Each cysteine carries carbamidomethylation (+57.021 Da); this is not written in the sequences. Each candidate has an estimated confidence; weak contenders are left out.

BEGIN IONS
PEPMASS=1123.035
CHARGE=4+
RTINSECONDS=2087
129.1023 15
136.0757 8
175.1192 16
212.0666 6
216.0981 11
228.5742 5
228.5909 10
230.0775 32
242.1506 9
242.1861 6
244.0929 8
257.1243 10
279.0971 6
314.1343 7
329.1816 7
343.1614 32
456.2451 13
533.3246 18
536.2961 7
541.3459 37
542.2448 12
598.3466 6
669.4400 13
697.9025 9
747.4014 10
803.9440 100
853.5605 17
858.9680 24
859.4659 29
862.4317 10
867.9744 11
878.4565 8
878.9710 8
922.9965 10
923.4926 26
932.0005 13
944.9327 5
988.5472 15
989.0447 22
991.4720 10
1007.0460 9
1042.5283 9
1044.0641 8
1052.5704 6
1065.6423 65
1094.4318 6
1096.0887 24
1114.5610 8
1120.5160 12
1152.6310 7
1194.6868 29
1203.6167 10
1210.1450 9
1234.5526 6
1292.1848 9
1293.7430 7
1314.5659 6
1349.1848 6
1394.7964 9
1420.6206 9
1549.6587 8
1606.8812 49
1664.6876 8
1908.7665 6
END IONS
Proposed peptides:
1. DNILKYDEEGGGEEDQDYDLSQLQQPDTVEPDAIKPVGIR (firm, 99%)
Monoisotopic mass: 4488.1092 Da
Share of listed intensity explained: 87%
Bond coverage: 28 of 39
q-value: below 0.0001
Taxon: Homo sapiens
Order not shown by the fragments: D1-N2, K5-Y6, G12-E13, D17-Y18, P26-D27, P31-D32, A33-I34, P36-I39
Annotated peaks: Y immonium (136.0757), y1 (175.1192), b2-18 (212.0666), internal-SQ (216.0981), b2 (230.0775), internal-QL (242.1506), internal-LK (242.1861), internal-DQ (244.0929), internal-QQ (257.1243), internal-YD (279.0971), internal-PDT (314.1343), internal-LSQ (329.1816), b3 (343.1614), b4 (456.2451), y10(2+) (533.3246), y15(3+) (536.2961), y5 (541.3459), internal-PDTVE (542.2448), y6 (669.4400), y13(2+) (697.9025), b6 (747.4014), y15(2+) (803.9440), y8 (853.5605), y16-18(2+) (858.9680), y16-17(2+) (859.4659), b7 (862.4317), y16(2+) (867.9744), y17-18(2+) (922.9965), y17-17(2+) (923.4926), y17(2+) (932.0005), y18(2+) (988.5472), y18(2+)+i (989.0447), b8 (991.4720), y19-17(2+) (1044.0641), y19(2+) (1052.5704), y10 (1065.6423), y20(2+) (1096.0887), b9 (1120.5160), y21(2+) (1152.6310), y11 (1194.6868), y22(2+) (1210.1450), b11 (1234.5526), y12 (1293.7430), y24(2+) (1349.1848), y13 (1394.7964), b13 (1420.6206), b14 (1549.6587), y15 (1606.8812), b15 (1664.6876)

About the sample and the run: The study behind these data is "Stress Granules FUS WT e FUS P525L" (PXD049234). organism=Homo sapiens. Digested with trypsin. Fragment spectra were generated by HCD and measured on Orbitrap Exploris 480.